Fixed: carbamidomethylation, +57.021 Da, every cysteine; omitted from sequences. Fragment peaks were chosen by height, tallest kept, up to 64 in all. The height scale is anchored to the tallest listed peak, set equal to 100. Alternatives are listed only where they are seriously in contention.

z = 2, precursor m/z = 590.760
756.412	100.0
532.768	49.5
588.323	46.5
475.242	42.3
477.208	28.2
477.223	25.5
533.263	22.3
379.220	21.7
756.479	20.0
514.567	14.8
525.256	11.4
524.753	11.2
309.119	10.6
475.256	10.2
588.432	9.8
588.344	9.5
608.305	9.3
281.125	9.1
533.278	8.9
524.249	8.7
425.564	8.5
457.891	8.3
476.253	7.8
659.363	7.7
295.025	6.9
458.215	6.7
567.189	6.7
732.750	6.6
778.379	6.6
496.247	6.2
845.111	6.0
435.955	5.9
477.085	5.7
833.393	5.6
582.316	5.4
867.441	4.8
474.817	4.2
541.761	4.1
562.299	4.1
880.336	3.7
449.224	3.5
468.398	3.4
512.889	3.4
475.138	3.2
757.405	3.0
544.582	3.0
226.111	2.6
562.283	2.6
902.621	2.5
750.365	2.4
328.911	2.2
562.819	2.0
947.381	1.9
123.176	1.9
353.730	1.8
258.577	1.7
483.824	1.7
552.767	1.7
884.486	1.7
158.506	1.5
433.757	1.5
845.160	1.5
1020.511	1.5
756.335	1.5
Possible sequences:
- ES(ph)QPAIWNR (very high)
Modified residues: phosphorylation on S2
Molecular formula: C48H74N15O18P
Protein match: Mediator of DNA damage checkpoint protein 1 (MDC1, Q14676)
Location: 421-429
Assigned peaks:
756.412	100.0 (y6)
532.768	49.5 (?)
588.323	46.5 (y4)
475.242	42.3 (y3)
477.208	28.2 (?)
477.223	25.5 (?)
533.263	22.3 (?)
379.220	21.7 (?)
756.479	20.0 (?)
514.567	14.8 (?)
525.256	11.4 (?)
524.753	11.2 (?)
309.119	10.6 (?)
475.256	10.2 (?)
588.432	9.8 (?)
588.344	9.5 (?)
608.305	9.3 (b6-H3PO4)
281.125	9.1 (?)
533.278	8.9 (?)
524.249	8.7 (?)
425.564	8.5 (?)
457.891	8.3 (?)
476.253	7.8 (?)
659.363	7.7 (y5)
295.025	6.9 (?)
458.215	6.7 (y3-NH3)
567.189	6.7 (?)
732.750	6.6 (?)
778.379	6.6 (?)
496.247	6.2 (?)
845.111	6.0 (?)
435.955	5.9 (?)
477.085	5.7 (?)
833.393	5.6 (?)
582.316	5.4 (?)
867.441	4.8 (y7-NH3)
474.817	4.2 (?)
541.761	4.1 (?)
562.299	4.1 (?)
880.336	3.7 (?)
449.224	3.5 (?)
468.398	3.4 (?)
512.889	3.4 (?)
475.138	3.2 (?)
757.405	3.0 (?)
544.582	3.0 (?)
226.111	2.6 (?)
562.283	2.6 (?)
902.621	2.5 (?)
750.365	2.4 (?)
328.911	2.2 (?)
562.819	2.0 (?)
947.381	1.9 (?)
123.176	1.9 (?)
353.730	1.8 (?)
258.577	1.7 (?)
483.824	1.7 (?)
552.767	1.7 (?)
884.486	1.7 (y7)
158.506	1.5 (?)
433.757	1.5 (?)
845.160	1.5 (?)
1020.511	1.5 (?)
756.335	1.5 (?)

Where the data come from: This sample is of Homo sapiens origin. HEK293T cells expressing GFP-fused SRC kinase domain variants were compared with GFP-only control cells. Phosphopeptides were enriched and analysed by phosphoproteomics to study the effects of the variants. Peptides were produced with trypsin as the protease.